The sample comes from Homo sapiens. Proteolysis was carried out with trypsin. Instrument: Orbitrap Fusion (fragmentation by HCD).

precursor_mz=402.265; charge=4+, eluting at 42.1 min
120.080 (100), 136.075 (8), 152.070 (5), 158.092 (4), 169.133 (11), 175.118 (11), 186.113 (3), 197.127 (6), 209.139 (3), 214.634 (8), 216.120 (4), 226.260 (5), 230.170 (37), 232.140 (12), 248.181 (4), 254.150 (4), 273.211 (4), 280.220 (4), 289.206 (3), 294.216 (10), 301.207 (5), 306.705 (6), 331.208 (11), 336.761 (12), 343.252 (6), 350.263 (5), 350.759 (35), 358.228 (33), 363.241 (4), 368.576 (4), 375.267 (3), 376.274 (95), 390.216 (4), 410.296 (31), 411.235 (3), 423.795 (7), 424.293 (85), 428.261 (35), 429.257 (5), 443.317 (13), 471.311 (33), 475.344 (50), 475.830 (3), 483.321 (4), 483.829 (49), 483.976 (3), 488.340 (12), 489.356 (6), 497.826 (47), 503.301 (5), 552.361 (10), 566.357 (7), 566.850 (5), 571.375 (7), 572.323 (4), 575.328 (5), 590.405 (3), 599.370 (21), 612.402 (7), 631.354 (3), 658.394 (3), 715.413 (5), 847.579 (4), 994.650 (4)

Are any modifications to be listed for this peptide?
Yes, a TMT 6/10/11-plex tag on the N-terminus, a TMT 6/10/11-plex tag on K1 and a TMT 6/10/11-plex tag on K7.

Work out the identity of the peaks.
y(1) +K[TMT6plex] = 376.274 | y(2) +V = 475.344 | y(3) +H = 612.402 | y(3)^2 = 306.705 | b(1)^2 +[TMT6plex]-K[TMT6plex] = 294.216 | b(2)^2 +L = 350.759 | b(3) +F = 847.579 | b(3)^2 = 424.293 | b(4) +F = 994.650 | b(4)^2 = 497.826 | b(5)^2 +H = 566.357 | imm F = 120.080 | intact tag = 230.170

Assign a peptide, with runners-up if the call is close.
[TMT6plex]-K[TMT6plex]LFFHVK[TMT6plex] [confident, 99%]